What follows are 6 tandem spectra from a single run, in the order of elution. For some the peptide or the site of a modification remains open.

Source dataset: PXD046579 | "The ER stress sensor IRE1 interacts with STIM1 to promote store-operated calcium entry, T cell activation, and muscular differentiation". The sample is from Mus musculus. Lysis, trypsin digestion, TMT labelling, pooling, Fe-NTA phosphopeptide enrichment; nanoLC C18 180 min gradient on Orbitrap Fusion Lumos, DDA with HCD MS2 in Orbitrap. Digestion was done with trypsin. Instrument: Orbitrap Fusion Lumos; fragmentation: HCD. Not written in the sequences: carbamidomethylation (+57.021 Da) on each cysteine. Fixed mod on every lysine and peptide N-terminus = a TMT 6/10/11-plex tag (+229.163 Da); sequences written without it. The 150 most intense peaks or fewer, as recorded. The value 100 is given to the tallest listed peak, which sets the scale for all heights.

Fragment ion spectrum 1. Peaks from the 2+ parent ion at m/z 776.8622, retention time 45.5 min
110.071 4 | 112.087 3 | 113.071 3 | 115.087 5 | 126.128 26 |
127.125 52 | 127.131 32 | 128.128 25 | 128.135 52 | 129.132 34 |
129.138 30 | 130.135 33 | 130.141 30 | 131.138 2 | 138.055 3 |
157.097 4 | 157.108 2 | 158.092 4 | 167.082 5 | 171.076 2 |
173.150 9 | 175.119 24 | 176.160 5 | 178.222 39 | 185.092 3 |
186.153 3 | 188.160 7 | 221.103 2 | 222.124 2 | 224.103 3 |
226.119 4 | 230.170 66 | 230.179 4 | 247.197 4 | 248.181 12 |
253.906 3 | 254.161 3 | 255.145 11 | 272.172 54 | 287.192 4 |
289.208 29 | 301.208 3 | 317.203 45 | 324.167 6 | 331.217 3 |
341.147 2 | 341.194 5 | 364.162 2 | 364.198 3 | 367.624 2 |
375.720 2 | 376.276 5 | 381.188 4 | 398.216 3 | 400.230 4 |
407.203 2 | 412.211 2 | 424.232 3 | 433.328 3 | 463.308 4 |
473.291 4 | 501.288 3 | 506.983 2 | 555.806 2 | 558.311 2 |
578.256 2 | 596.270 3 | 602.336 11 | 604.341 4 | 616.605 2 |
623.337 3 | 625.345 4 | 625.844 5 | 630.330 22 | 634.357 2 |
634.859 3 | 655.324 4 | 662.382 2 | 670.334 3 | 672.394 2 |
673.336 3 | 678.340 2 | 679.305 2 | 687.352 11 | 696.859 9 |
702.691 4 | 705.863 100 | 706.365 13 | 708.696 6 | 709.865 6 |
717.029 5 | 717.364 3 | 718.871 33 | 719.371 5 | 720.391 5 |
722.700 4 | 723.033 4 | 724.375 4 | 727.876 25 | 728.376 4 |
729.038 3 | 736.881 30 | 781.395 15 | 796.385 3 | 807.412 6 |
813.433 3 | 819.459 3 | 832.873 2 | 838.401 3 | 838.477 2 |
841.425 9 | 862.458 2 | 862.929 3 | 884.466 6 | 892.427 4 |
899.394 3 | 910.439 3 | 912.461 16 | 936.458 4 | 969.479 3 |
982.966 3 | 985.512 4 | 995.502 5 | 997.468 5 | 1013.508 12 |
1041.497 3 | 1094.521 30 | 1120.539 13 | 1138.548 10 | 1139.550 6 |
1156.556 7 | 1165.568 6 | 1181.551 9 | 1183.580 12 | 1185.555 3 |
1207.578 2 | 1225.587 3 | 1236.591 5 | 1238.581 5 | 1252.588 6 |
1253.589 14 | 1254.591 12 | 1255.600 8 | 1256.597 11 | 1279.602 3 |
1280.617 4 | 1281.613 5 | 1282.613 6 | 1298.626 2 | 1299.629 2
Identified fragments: 112.087 [imm(R-NH3)], 126.128 [reporter ion], 127.125 [reporter ion], 127.131 [reporter ion], 128.128 [reporter ion], 128.135 [reporter ion], 129.132 [reporter ion], 129.138 [reporter ion], 130.135 [reporter ion], 130.141 [reporter ion], 131.138 [reporter ion], 157.108 [y1-H2O], 158.092 [y1-NH3], 175.119 [y1], 226.119 [PGA internal], 230.170 [intact tag], 254.161 [y2-H2O], 255.145 [y2-NH3], 272.172 [y2], 289.208 [a1], 317.203 [b1], 341.147 [EGPG internal], 341.194 [y3-H3PO4], 473.291 [a3], 501.288 [b3], 602.336 [a4], 630.330 [b4], 687.352 [b5], 727.876 [prec-H3PO4^2], 728.376 [prec-H3PO4^2 isotope], 813.433 [a7], 841.425 [b7], 884.466 [a8], 912.461 [b8], 985.512 [a9], 995.502 [b9-H2O], 1013.508 [b9], 1041.497 [y11-H3PO4], 1138.548 [y12-H3PO4], 1139.550 [y12-H3PO4 isotope], 1183.580 [b11-H3PO4]
Peptide: SPSEGPGATTS[+79.9663]PR [firm]
Precursor mass error: -2.2 ppm
Backbone bonds with an ion: 9 of 12

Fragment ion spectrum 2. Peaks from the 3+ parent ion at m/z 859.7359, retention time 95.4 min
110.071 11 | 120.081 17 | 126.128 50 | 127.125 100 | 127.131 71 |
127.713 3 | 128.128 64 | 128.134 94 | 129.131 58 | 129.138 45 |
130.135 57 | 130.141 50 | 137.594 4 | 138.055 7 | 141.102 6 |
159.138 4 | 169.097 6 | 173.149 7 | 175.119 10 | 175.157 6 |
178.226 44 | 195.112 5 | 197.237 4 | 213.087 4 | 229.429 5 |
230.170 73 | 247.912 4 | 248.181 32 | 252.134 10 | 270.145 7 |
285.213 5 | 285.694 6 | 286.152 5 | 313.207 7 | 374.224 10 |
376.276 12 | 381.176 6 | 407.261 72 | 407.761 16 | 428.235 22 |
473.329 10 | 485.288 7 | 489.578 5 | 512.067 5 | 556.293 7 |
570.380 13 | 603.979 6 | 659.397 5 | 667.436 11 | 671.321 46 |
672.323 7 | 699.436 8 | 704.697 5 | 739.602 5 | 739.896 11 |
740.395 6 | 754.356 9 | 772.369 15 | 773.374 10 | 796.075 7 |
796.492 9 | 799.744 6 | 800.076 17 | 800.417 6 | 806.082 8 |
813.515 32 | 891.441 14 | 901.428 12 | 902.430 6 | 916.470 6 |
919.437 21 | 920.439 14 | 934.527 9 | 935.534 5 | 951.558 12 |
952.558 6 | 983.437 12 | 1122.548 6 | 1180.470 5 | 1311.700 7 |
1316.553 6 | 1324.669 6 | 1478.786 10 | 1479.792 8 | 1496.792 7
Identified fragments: 120.081 [imm(F)], 126.128 [reporter ion], 127.125 [reporter ion], 127.131 [reporter ion], 128.128 [reporter ion], 128.134 [reporter ion], 129.131 [reporter ion], 129.138 [reporter ion], 130.135 [reporter ion], 130.141 [reporter ion], 175.119 [y1], 230.170 [intact tag], 252.134 [PAT-H2O internal], 270.145 [PAT internal], 407.261 [y5^2], 407.761 [y5^2 isotope], 428.235 [b2-CH4SO], 485.288 [y7-H3PO4^2], 556.293 [b4-CH4SO], 671.321 [b5-CH4SO], 672.323 [b5-CH4SO isotope], 699.436 [y4-NH3], 772.369 [b6-CH4SO], 773.374 [b6-CH4SO isotope], 796.492 [y5-NH3], 813.515 [y5], 919.437 [b7-CH4SO], 920.439 [b7-CH4SO isotope], 983.437 [b7], 1496.792 [y12-H3PO4]
Peptide: M[+15.9949]DAGDTFPATEESS[+79.9663]PPKSR [tentative]

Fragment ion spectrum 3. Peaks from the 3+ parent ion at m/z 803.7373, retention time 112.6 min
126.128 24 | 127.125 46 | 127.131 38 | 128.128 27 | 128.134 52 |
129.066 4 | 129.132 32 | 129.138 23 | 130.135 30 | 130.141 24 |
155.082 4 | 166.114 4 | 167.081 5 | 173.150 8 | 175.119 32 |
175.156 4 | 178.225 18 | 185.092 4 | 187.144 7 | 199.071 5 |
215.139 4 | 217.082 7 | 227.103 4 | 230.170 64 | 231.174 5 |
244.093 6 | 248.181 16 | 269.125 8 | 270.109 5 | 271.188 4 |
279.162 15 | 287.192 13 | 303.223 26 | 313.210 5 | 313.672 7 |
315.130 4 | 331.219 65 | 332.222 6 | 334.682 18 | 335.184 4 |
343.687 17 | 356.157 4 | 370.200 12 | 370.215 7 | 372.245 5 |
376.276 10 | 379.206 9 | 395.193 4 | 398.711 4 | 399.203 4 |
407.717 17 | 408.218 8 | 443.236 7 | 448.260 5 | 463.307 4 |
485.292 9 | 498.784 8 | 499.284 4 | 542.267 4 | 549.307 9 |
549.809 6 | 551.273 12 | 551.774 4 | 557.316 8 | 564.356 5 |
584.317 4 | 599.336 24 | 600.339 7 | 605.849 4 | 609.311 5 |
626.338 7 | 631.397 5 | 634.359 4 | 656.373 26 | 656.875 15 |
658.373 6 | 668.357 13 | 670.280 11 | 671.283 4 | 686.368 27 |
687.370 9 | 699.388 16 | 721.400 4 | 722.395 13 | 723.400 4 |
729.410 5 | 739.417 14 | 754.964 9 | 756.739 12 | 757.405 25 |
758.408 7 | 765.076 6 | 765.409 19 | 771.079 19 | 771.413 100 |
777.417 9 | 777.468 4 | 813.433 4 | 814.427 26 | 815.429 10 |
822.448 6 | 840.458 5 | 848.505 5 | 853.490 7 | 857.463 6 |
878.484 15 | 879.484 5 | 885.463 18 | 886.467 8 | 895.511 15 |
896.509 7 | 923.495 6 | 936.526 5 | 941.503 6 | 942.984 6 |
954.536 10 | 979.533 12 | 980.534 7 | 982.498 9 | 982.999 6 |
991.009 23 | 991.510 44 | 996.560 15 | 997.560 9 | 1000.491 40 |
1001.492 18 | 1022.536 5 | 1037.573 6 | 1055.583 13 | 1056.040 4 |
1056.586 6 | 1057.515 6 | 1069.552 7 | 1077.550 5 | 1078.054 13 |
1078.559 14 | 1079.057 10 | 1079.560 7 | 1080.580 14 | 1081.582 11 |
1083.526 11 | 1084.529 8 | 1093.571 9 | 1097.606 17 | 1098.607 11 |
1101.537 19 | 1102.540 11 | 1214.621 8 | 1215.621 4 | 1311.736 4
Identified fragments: 126.128 [reporter ion], 127.125 [reporter ion], 127.131 [reporter ion], 128.128 [reporter ion], 128.134 [reporter ion], 129.066 [AG internal], 129.132 [reporter ion], 129.138 [reporter ion], 130.135 [reporter ion], 130.141 [reporter ion], 155.082 [PG internal], 166.114 [y2^2], 175.119 [y1], 187.144 [TL-CO internal], 199.071 [DT-H2O internal], 215.139 [TL internal], 217.082 [DT internal], 227.103 [PE internal], 230.170 [intact tag], 231.174 [intact tag isotope], 244.093 [GAD internal], 269.125 [PGN internal], 279.162 [y4^2], 303.223 [a1], 313.210 [y2-H2O], 313.672 [y5-H3PO4^2], 315.130 [AGAD internal], 331.219 [b1], 332.222 [b1 isotope], 356.157 [PGNS internal], 370.215 [y6-H3PO4^2], 443.236 [y3-NH3], 448.260 [y8-H3PO4^2], 485.292 [b3], 498.784 [y9-H3PO4^2], 499.284 [y9-H3PO4^2 isotope], 549.307 [y10-H3PO4^2], 549.809 [y10-H3PO4^2 isotope], 557.316 [y4], 599.336 [b4], 600.339 [b4 isotope], 605.849 [y11-H3PO4^2], 626.338 [y5-H3PO4], 656.373 [y12-H3PO4^2], 656.875 [y12-H3PO4^2 isotope], 658.373 [a5], 668.357 [b5-H2O], 686.368 [b5], 687.370 [b5 isotope], 729.410 [a6], 739.417 [y6-H3PO4], 757.405 [b6], 758.408 [b6 isotope], 771.079 [prec-H3PO4^3], 813.433 [y16-H3PO4^2], 814.427 [b7], 815.429 [b7 isotope], 857.463 [a8], 885.463 [b8], 886.467 [b8 isotope], 895.511 [y8-H3PO4], 896.509 [y8-H3PO4 isotope], 991.009 [y20-H3PO4^2], 991.510 [y20-H3PO4^2 isotope], 996.560 [y9-H3PO4], 997.560 [y9-H3PO4 isotope], 1000.491 [b9], 1001.492 [b9 isotope], 1083.526 [b10-H2O], 1084.529 [b10-H2O isotope], 1097.606 [y10-H3PO4], 1098.607 [y10-H3PO4 isotope], 1101.537 [b10], 1102.540 [b10 isotope], 1214.621 [b11], 1215.621 [b11 isotope], 1311.736 [y12-H3PO4]
Peptide: TPGNSAGADTLTTGVIS[+79.9663]PERR [firm]
Precursor mass error: +0.0 ppm
Backbone bonds with an ion: 13 of 20

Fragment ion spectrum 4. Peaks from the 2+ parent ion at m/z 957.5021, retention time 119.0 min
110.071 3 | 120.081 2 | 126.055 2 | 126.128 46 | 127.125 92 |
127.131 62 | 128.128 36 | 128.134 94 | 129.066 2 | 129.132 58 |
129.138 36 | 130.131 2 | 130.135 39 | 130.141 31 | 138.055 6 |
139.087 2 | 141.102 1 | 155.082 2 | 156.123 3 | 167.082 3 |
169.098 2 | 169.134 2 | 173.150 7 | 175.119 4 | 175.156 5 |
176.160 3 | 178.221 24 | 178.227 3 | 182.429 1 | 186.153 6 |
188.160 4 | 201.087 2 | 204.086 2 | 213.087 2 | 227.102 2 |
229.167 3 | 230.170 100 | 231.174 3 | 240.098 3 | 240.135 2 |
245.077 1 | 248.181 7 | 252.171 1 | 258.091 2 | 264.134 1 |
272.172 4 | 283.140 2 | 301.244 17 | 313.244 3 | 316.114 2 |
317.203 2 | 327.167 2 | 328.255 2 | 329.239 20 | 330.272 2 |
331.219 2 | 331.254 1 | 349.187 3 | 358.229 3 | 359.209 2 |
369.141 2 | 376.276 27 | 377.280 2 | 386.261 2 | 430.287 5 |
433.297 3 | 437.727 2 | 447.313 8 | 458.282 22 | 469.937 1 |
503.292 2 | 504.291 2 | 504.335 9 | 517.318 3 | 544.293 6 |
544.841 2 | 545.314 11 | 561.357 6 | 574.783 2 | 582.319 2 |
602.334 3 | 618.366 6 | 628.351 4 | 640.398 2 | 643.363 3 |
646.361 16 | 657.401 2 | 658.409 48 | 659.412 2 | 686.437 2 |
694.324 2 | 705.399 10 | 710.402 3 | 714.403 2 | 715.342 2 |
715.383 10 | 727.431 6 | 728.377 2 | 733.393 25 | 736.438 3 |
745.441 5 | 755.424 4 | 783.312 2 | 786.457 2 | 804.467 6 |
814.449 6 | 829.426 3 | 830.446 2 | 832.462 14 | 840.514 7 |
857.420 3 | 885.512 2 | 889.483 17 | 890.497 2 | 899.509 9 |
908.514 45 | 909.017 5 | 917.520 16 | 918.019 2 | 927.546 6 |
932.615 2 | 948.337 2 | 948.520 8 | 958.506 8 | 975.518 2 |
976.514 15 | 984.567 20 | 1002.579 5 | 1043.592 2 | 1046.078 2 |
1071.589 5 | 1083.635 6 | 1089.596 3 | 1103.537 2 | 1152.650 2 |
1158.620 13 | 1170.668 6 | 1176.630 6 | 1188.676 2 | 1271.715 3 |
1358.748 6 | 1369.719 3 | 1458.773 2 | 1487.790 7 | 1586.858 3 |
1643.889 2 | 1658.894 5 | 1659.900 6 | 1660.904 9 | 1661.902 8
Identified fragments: 126.128 [reporter ion], 127.125 [reporter ion], 127.131 [reporter ion], 128.128 [reporter ion], 128.134 [reporter ion], 129.066 [GA internal], 129.132 [reporter ion], 129.138 [reporter ion], 130.131 [reporter ion], 130.135 [reporter ion], 130.141 [reporter ion], 155.082 [PG internal], 230.170 [intact tag], 231.174 [intact tag isotope], 283.140 [PGGA internal], 301.244 [a1], 329.239 [b1], 376.276 [y1], 377.280 [y1 isotope], 430.287 [a2], 447.313 [y2], 458.282 [b2], 504.335 [y3], 517.318 [a3], 545.314 [b3], 561.357 [y4], 618.366 [a4], 628.351 [b4-H2O], 646.361 [b4], 658.409 [y5], 659.412 [y5 isotope], 705.399 [a5], 715.383 [b5-H2O], 727.431 [y6-H3PO4], 733.393 [b5], 804.467 [a6], 814.449 [b6-H2O], 832.462 [b6], 840.514 [y7-H3PO4], 889.483 [b7], 908.514 [prec-H3PO4^2], 909.017 [prec-H3PO4^2 isotope], 927.546 [y8-H3PO4], 948.520 [a8], 976.514 [b8], 984.567 [y9-H3PO4], 1071.589 [b9-H2O], 1083.635 [y10-H3PO4], 1089.596 [b9], 1158.620 [b10-H3PO4], 1170.668 [y11-H3PO4], 1271.715 [y12-H3PO4], 1358.748 [y13-H3PO4], 1487.790 [y14-H3PO4]
Peptide: VESTSVGSIS[+79.9663]PGGAK [firm]
Precursor mass error: -0.8 ppm
Backbone bonds with an ion: 14 of 14

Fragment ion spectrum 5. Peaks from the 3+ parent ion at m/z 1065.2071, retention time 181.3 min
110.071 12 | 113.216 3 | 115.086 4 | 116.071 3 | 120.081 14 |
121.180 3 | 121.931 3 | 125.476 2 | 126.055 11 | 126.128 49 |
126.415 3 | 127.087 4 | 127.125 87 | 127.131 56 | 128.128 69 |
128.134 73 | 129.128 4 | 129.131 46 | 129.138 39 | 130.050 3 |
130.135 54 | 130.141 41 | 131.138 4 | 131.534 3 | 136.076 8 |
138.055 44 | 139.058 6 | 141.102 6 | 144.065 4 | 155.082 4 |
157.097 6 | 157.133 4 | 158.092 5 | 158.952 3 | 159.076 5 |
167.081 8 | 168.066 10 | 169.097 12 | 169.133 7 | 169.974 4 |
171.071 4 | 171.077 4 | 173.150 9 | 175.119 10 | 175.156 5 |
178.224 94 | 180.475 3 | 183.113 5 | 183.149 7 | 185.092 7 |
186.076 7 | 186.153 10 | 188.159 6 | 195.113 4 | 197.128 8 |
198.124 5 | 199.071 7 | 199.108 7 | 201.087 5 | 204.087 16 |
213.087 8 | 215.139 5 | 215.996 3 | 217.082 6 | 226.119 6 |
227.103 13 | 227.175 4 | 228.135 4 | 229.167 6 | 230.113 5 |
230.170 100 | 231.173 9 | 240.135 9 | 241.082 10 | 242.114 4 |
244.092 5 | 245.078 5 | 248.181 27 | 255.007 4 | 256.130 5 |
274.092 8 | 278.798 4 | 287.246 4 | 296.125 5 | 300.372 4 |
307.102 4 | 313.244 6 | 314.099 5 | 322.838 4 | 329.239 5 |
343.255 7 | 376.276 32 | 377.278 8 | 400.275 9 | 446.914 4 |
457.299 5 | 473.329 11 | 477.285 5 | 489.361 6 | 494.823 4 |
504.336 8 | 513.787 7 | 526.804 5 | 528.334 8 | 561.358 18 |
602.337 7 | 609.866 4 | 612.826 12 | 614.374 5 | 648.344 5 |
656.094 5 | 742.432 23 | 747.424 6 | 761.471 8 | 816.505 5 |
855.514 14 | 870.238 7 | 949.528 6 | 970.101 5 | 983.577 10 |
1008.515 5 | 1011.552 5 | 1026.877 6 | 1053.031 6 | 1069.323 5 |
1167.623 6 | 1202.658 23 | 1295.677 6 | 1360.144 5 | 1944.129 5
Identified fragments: 126.128 [reporter ion], 127.125 [reporter ion], 127.131 [reporter ion], 128.128 [reporter ion], 128.134 [reporter ion], 129.128 [reporter ion], 129.131 [reporter ion], 129.138 [reporter ion], 130.135 [reporter ion], 130.141 [reporter ion], 131.138 [reporter ion], 230.170 [intact tag], 231.173 [intact tag isotope], 376.276 [y1], 377.278 [y1 isotope], 400.275 [b2], 504.336 [y2], 528.334 [b3], 561.358 [y3], 742.432 [b5], 761.471 [y5], 855.514 [b6], 983.577 [b7], 1167.623 [b9-H3PO4], 1202.658 [y9], 1295.677 [b11-H3PO4]
Peptide: GLQVDLQS[+79.9663]DGAAAEDIVPSEQSLGQK [good]
Precursor mass error: +1.2 ppm
Backbone bonds with an ion: 10 of 25

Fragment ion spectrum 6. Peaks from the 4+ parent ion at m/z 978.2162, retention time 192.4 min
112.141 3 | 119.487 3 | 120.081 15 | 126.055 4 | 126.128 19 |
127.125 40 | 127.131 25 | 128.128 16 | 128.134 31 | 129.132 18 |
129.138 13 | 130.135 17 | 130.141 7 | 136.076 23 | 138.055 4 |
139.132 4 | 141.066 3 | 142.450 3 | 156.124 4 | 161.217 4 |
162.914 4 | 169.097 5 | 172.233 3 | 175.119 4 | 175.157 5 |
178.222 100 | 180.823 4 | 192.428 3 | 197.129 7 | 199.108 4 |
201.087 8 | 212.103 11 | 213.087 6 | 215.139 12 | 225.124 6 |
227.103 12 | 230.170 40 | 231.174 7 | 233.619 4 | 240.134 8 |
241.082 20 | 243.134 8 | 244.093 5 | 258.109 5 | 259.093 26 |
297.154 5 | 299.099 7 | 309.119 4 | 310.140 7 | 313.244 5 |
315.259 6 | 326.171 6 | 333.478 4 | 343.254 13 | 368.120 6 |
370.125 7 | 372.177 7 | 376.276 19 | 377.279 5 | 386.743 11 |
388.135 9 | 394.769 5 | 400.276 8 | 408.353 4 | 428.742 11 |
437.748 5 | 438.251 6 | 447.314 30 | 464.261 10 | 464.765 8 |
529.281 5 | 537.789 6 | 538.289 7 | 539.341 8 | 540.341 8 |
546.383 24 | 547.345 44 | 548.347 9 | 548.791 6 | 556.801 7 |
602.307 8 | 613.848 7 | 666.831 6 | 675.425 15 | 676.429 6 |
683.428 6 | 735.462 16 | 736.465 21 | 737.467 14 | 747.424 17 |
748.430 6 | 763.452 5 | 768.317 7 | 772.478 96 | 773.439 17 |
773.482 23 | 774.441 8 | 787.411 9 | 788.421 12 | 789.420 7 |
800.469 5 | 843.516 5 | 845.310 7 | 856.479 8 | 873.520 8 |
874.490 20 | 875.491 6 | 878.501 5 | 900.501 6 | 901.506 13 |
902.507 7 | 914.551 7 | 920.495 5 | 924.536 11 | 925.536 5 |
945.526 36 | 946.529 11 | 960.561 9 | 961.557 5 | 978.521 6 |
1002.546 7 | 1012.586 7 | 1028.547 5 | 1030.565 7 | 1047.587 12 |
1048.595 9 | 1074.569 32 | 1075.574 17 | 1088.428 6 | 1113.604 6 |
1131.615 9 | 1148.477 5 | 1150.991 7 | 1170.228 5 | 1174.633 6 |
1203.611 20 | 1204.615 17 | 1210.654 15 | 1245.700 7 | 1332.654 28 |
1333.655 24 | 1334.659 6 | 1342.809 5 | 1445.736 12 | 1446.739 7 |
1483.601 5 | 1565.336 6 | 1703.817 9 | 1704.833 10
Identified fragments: 120.081 [imm(F)], 126.128 [reporter ion], 127.125 [reporter ion], 127.131 [reporter ion], 128.128 [reporter ion], 128.134 [reporter ion], 129.132 [reporter ion], 129.138 [reporter ion], 130.135 [reporter ion], 130.141 [reporter ion], 136.076 [imm(Y)], 199.108 [TP internal], 201.087 [AE internal], 215.139 [EL-CO internal], 225.124 [EL-H2O internal], 227.103 [PE internal], 230.170 [intact tag], 231.174 [intact tag isotope], 241.082 [EE-H2O internal], 243.134 [EL internal], 244.093 [EN internal], 259.093 [EE internal], 315.259 [a1], 326.171 [PEV internal], 343.254 [b1], 370.125 [EEE-H2O internal], 372.177 [EEL internal], 386.743 [y5^2], 388.135 [EEE internal], 400.276 [b2], 447.314 [y2], 546.383 [y3], 547.345 [b3], 548.347 [b3 isotope], 675.425 [y4], 676.429 [y4 isotope], 683.428 [PEVK internal], 772.478 [y5], 773.439 [b5], 773.482 [y5 isotope], 774.441 [b5 isotope], 856.479 [b6-H2O], 873.520 [y6], 874.490 [b6], 875.491 [b6 isotope], 945.526 [b7], 946.529 [b7 isotope], 960.561 [y7], 961.557 [y7 isotope], 1030.565 [y8-NH3], 1047.587 [y8], 1048.595 [y8 isotope], 1074.569 [b8], 1075.574 [b8 isotope], 1203.611 [b9], 1204.615 [b9 isotope], 1210.654 [y9], 1332.654 [b10], 1333.655 [b10 isotope], 1334.659 [b10 2nd isotope], 1445.736 [b11], 1446.739 [b11 isotope], 1703.817 [b13], 1704.833 [b13 isotope]
Peptide: IGFPETAEEELEEIASENSDS[+79.9663]IYSSTPEVKA [speculative]; alternatively IGFPETAEEELEEIAS[+79.9663]ENSDSIYSSTPEVKA [speculative]; alternatively IGFPETAEEELEEIASENS[+79.9663]DSIYSSTPEVKA [speculative]
These differ only in where the modification sits.